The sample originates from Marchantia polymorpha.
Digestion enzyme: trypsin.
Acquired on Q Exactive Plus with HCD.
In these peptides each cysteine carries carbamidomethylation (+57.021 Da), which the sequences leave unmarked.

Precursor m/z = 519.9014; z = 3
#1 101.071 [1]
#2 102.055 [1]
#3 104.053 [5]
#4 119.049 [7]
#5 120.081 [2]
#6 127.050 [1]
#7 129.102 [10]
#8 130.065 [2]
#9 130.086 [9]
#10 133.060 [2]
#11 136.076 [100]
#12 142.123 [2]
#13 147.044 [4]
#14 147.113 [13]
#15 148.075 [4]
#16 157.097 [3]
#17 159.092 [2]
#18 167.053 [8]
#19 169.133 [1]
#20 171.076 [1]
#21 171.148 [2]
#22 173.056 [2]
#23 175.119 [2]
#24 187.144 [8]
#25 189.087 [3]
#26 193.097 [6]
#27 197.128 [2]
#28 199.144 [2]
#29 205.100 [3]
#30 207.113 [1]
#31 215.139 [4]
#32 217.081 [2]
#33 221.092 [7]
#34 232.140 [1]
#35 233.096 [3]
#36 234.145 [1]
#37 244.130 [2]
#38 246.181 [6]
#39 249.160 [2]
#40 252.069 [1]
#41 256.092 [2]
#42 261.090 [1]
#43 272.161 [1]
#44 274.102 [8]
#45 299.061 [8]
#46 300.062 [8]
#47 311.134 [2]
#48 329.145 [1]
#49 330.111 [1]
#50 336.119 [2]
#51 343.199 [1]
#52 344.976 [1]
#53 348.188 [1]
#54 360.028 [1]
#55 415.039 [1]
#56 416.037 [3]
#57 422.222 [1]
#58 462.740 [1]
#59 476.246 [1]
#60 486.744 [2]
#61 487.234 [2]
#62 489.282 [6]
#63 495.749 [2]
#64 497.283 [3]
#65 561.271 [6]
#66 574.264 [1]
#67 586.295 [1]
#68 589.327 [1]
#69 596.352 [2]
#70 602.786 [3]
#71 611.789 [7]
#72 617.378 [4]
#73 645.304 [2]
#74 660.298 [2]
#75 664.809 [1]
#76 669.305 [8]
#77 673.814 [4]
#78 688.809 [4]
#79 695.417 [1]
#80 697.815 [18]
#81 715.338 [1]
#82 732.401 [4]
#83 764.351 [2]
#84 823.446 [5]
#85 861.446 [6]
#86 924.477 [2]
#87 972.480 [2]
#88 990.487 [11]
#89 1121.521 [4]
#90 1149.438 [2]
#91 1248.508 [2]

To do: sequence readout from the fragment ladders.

The precursor has m/z 519.9014 and charge 3+, which gives a neutral mass of 1556.682 Da.

Beginning at water plus a proton (19.018), read the y ions from the C-terminus:
y1 147.113: +128.095 = K
y2 246.181: +99.068 = V
y4 489.282: +243.101 = possibly D + Q, or E + N, or G + W
y5 617.378: +128.096 = K
y6 732.401: +115.023 = D
y7 861.446: +129.045 = E
y8 990.487: +129.041 = E
y9 1121.521: +131.034 = M
Whole peptide (MH+) minus the last y ion: 436.17 = a gap, left open

b series from the N-terminal end, starting value H+ (1.007):
b2 221.092: +220.085 = possibly G + Y
b3 336.119: +115.027 = D

Given the precursor mass, the b ion at 336.119 and the y ion at 1121.521 break bonds that are 101.06 apart: T

Together the steps give (220.085 Da)DTMEEDK(243.101 Da)VK, with each open stretch written as its mass.

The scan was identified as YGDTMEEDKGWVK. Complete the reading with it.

YG weighs 220.085, for the gap of 220.085.
GW weighs 243.101, for the gap of 243.101.
Whole peptide: calculated 1556.682 Da, measured 1556.682.

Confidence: 0.99
Peaks accounted for: 136.076 = imm. Y | 697.815 = y12²⁺ | 147.113 = y1 | 990.487 = y8 | 129.102 = y1-H2O | 130.086 = y1-NH3 | 274.102 = int. GDT | 669.305 = y11²⁺ | 611.789 = y10²⁺ | 221.092 = b2 | 861.446 = y7 | 193.097 = a2 | 561.271 = y9²⁺ | 489.282 = y4 | 246.181 = y2 | 104.053 = imm. M | 617.378 = y5 | 732.401 = y6 | 688.809 = y12-H2O²⁺ | 1121.521 = y9 | 233.096 = int. TM | 205.100 = int. TM-CO | 189.087 = int. DT-CO | 602.786 = y10-H2O²⁺ | 217.081 = int. DT | 972.480 = y8-H2O | 486.744 = y8-H2O²⁺ | 495.749 = y8²⁺ | 256.092 = int. GDT-H2O | 244.130 = int. DK | 487.234 = y8-NH3²⁺ | 159.092 = imm. W | 336.119 = b3 | 660.298 = y11-H2O²⁺ | 173.056 = int. GD | 261.090 = int. ME | 102.055 = imm. E | 422.222 = y7-H2O²⁺